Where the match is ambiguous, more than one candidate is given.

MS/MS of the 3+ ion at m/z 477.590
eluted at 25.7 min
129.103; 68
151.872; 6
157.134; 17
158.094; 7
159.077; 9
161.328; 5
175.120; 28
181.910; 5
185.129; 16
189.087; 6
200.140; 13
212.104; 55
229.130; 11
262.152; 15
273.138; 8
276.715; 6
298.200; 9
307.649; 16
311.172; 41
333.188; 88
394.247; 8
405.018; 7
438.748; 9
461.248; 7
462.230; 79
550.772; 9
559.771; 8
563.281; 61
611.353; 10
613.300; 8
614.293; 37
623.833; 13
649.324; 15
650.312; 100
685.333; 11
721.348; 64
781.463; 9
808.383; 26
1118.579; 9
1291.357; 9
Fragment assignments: 175.120 = y1, 262.152 = y2, 333.188 = y3, 462.230 = y4, 563.281 = y5, 650.312 = y6, 721.348 = y7, 808.383 = y8, 559.771 = y11++, 623.833 = y12++, 185.129 = b2, 781.463 = b8, 158.094 = y1-NH3, 273.138 = y5-H2O++, 550.772 = y11-H2O++, 157.134 = a2, 159.077 = int. SA, 189.087 = int. ST, 200.140 = int. AK, 212.104 = int. PN, 311.172 = int. PNV
What it could be:
1. IAKPNVSASTQ(deam)ASR (almost certain, 99%)
Modifications: deamidation on Q11
Elemental formula: C59H103N19O22
Theoretical neutral mass: 1429.7525 Da
Share of listed intensity explained: 72%
Cleavages seen: 10 of 13
From protein: Serine-protein kinase ATM (ATM, Q13315)
Protein positions: 77-90
Organism: Homo sapiens
Observed mass: 1429.748 Da

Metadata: Material from Homo sapiens was analysed. The sample was digested using trypsin. Fragmentation: HCD.